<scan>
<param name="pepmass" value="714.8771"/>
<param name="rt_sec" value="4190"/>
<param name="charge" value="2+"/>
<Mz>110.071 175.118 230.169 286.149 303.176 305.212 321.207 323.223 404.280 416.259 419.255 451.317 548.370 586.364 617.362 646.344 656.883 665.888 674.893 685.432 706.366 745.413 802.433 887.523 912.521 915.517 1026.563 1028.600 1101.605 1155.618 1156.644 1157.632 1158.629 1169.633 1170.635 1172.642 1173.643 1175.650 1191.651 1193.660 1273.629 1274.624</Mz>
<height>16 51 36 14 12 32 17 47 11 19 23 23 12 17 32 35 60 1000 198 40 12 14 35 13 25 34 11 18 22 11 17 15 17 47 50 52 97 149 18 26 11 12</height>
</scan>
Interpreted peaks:
y1 +R 175.118
y2 +Q 303.176
y3 +I 416.259
y5 +GI 586.364
y6 +V 685.432
b1 +[+304.2071]-N 419.255
y2-NH3 286.149
y9-H3PO4 912.521
b4-H3PO4 646.344
b5-H3PO4 745.413
b6-H3PO4 802.433
b7-H3PO4 915.517
b8-H3PO4 1028.600
precursor-H3PO4^2+ 665.888
precursor-NH3^2+ 706.366
intact tag 305.212
Sequence: [+304.2071]-NSAS[+79.9663]VGIIQR
ID confidence: 65%
Lower-ranked matches: [+304.2071]-NS[+79.9663]ASVGIIQR [30%]
The fragments leave the site open.

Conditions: The sample: fraction: 6. Proteolysis was carried out with trypsin. Acquired with HCD fragmentation.